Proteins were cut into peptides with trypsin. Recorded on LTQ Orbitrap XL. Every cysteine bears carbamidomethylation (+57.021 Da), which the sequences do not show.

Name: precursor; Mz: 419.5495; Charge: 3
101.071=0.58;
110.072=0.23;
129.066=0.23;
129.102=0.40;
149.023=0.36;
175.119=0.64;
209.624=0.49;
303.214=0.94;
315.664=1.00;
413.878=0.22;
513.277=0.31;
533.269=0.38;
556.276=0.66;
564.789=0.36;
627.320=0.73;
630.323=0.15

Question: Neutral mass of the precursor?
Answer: (m/z − 1.00728) × 3 = 1255.627 Da.

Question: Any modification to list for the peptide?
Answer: No, nothing to report.

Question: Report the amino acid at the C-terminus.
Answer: Arginine, i.e. R.

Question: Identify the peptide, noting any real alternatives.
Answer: GAIRDNPDDKR, 0.99

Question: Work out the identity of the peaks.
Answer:
175.12 → y1
303.21 → y2
209.62 → y3 2+
533.27 → y4
630.32 → y5
315.66 → y5 2+
564.79 → y9 2+
129.07 → b2
513.28 → b5
627.32 → b6
556.28 → y9-NH3 2+
101.07 → a2
413.88 → prec-NH3 3+

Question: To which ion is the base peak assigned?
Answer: At m/z 315.664: y5 2+, corresponding to the last 5 residues (PDDKR), charge 2+.